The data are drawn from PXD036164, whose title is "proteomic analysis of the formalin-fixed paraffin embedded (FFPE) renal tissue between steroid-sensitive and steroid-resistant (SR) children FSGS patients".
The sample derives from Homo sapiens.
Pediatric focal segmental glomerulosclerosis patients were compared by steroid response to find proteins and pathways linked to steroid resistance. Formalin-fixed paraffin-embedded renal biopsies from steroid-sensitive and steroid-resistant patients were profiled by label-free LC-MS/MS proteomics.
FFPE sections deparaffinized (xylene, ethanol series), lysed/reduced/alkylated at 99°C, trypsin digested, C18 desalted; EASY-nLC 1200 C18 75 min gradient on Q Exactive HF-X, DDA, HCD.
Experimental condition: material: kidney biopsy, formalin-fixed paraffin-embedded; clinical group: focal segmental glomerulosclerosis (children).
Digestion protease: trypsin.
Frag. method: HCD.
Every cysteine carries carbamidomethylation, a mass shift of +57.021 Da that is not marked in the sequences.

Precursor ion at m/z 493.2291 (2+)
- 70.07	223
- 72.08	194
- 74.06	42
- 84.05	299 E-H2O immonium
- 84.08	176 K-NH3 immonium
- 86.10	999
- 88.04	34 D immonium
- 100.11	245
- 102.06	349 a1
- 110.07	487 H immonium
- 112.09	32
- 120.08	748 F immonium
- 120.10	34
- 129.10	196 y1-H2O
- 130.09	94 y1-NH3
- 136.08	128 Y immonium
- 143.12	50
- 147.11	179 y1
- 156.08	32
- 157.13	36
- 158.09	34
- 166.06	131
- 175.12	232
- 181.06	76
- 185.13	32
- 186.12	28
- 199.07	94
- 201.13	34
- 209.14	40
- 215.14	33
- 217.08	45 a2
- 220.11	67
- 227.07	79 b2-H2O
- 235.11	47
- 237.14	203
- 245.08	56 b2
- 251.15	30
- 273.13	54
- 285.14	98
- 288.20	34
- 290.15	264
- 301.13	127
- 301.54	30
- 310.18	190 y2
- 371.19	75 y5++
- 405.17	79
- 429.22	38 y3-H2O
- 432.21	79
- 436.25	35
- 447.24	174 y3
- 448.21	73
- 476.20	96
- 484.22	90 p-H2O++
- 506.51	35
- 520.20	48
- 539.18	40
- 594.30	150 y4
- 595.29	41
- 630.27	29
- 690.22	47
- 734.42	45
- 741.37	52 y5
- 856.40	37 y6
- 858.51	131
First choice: EDFFHYK, secure
Mods: none | Calculated mass: 984.4341 Da | Bonds covered: 6 of 6 | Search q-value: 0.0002 | Protein: Tubulointerstitial nephritis antigen (TINAG, Q9UJW2) | Species: Homo sapiens | Order not shown by the fragments: none